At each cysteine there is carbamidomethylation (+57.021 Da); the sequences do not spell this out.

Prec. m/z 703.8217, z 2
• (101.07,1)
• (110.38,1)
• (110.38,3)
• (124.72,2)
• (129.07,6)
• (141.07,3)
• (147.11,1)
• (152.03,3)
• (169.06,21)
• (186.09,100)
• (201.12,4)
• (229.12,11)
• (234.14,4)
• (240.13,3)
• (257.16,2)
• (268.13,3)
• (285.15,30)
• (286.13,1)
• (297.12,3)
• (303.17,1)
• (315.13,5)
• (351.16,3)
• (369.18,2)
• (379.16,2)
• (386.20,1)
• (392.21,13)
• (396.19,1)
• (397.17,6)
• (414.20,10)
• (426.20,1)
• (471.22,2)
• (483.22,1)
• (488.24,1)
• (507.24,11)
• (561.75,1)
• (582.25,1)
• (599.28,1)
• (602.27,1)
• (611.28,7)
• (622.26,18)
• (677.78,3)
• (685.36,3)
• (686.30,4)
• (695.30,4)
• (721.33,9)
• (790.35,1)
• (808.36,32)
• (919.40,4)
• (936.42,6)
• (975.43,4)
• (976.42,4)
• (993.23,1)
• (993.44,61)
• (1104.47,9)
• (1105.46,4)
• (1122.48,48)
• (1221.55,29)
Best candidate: GQVEGQSVDDGTSK (prob. 99%)
Mods: none; Elemental formula: C55H91N17O26; Calculated monoisotopic mass: 1405.6321 Da; Precursor mass error: -2.3 ppm; Bonds covered: 11 of 13; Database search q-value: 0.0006; Stretches of unproven order: G1-Q2, G11-T12
Peak identities:
- 147.11: y1
- 234.14: y2
- 392.21: y4
- 507.24: y5
- 622.26: y6
- 721.33: y7
- 808.36: y8
- 936.42: y9
- 993.44: y10
- 1122.48: y11
- 561.75: y11++
- 1221.55: y12
- 611.28: y12++
- 186.09: b2
- 285.15: b3
- 414.20: b4
- 471.22: b5
- 599.28: b6
- 790.35: y8-H2O
- 919.40: y9-NH3
- 975.43: y10-H2O
- 976.42: y10-NH3
- 1104.47: y11-H2O
- 1105.46: y11-NH3
- 602.27: y12-H2O++
- 169.06: b2-NH3
- 268.13: b3-NH3
- 396.19: b4-H2O
- 397.17: b4-NH3
- 582.25: b6-NH3
- 257.16: a3
- 386.20: a4
- 695.30: prec-NH3++
- 201.12: VE-CO internal
- 229.12: VE internal
- 297.12: EGQ-H2O internal
- 315.13: EGQ internal
- 101.07: Imm-Q

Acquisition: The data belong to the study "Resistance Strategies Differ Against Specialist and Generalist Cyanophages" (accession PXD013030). Conditions of this sample: organism: Synechococcus; treatment: cyanophage infection. The proteins underwent trypsin digestion. How were the spectra acquired? On Q Exactive, using HCD.